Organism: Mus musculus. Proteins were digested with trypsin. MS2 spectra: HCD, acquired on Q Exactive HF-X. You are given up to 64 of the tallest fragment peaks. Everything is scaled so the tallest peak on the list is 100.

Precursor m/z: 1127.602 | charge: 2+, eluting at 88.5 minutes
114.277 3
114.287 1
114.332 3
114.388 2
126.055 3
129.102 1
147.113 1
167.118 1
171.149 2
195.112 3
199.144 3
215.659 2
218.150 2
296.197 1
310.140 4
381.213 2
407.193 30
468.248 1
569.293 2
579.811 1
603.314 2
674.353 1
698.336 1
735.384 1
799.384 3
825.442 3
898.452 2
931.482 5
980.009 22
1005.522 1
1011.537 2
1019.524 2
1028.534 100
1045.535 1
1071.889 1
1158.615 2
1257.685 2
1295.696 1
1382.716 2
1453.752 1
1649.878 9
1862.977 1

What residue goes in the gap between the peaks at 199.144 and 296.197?
For a gap of 97.053, the match is proline (P), with residue mass 97.053.

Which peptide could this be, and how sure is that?
VVPPPDPVASGNIIVTETSYAK
Certainty: 99%

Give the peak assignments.
1028.534 = y20²⁺; 407.193 = internal-PPPD; 980.009 = y19²⁺; 1649.878 = y16; 931.482 = y18²⁺; 310.140 = internal-PPD; 199.144 = b2; 825.442 = y16²⁺; 195.112 = internal-PP; 799.384 = y7; 218.150 = y2; 569.293 = y5; 898.452 = y8; 1382.716 = y13; 603.314 = internal-PPPDPV; 1011.537 = y9; 171.149 = a2; 381.213 = y3; 1019.524 = y20-H2O²⁺; 1453.752 = y14; 468.248 = y4; 147.113 = y1; 698.336 = y6; 167.118 = internal-PP-CO; 129.102 = y1-H2O; 296.197 = b3; 1295.696 = y12

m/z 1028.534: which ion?
Peak at m/z 1028.534, assigned y20²⁺: the last 20 residues (PPPDPVASGNIIVTETSYAK), charge 2+.

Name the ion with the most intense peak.
The peak at m/z 1028.534 is y20²⁺: the last 20 residues (PPPDPVASGNIIVTETSYAK), charge 2+.